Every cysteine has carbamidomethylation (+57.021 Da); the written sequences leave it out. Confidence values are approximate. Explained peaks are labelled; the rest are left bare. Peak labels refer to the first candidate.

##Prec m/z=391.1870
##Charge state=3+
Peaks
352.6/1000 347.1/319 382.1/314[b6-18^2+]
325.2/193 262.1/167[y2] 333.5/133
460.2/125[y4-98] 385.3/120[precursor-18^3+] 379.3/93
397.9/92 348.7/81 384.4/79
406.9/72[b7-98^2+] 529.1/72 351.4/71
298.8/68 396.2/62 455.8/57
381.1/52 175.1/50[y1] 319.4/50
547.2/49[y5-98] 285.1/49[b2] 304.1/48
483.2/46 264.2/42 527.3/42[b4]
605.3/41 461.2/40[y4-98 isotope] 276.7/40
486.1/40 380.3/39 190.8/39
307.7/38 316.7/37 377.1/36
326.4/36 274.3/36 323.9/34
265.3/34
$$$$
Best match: RKLESS[Phospho]ESR (prob. 55%); or RKLES[Phospho]SESR (prob. 35%); or RKLESSES[Phospho]R (prob. 5%)
Positional isomers that this scan does not fully resolve.
Observed mass: 1170.539 Da

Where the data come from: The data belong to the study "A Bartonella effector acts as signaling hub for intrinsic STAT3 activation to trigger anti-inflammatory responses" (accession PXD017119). Organism: Mus musculus. Tandem mass spectra were obtained on LTQ Orbitrap Elite. Expect fragment mass errors of up to 0.5 m/z.